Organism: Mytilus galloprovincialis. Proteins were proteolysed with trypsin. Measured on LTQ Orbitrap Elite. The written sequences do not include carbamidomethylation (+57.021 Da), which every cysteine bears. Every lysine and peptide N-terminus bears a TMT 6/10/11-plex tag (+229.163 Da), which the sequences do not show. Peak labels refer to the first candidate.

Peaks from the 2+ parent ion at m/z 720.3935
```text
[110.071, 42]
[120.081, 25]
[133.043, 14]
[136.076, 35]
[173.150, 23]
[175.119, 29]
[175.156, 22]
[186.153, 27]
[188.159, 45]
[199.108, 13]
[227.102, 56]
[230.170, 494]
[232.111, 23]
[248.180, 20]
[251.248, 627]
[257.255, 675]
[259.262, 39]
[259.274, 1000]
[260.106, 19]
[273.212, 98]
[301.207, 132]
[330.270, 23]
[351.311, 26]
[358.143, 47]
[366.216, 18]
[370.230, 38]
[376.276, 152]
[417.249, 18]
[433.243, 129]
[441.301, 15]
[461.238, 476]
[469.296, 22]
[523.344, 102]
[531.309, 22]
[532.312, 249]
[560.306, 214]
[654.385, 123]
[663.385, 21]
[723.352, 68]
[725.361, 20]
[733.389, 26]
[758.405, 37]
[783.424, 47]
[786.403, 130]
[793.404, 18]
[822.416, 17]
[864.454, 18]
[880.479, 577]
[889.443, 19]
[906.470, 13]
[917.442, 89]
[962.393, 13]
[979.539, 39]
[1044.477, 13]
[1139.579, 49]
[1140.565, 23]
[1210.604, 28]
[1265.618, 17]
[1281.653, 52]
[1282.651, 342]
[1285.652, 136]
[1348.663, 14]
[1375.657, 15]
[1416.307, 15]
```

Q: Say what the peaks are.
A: y1 = 376.276, y2 = 523.344, y3 = 654.385, y4 = 783.424, y5 = 880.479, y7 = 1139.579, b1 = 301.207, b2 = 461.238, b3 = 560.306, b5 = 786.403, b6 = 917.442, a1 = 273.212, a2 = 433.243, a3 = 532.312, a5 = 758.405, a6 = 889.443, PEM internal = 358.143, imm. F = 120.081, imm. C(cam) = 133.043, intact tag = 230.170

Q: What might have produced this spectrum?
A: ACVPEMFK (99%)

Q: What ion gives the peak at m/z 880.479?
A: m/z 880.479 = y5; the last 5 residues (PEMFK), charge 1+.

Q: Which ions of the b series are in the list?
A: b1, b2, b3, b5 and b6.

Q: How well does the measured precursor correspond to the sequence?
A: Expected m/z 720.3932; deviation +0.4 ppm.

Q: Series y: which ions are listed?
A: y1, y2, y3, y4, y5 and y7.